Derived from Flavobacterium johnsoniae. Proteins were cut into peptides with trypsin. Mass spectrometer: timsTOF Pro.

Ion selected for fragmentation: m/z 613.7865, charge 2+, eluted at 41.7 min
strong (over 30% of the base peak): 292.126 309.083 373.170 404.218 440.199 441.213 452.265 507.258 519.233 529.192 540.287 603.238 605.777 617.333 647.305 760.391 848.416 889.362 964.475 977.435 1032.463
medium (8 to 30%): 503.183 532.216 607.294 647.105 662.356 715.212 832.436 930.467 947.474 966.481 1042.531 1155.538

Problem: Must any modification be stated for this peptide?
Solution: None to report.

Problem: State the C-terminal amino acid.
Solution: That is lysine (K).

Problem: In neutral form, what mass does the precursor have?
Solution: The calculation (m/z − 1.00728) × 2 returns 1225.558 Da.

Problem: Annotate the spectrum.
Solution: y3 +EQK 404.218, y5 +QD 647.305, y6 +I 760.391, y8 +GF 964.475

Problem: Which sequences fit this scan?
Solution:
#1 FDGFIQDEQK [99%]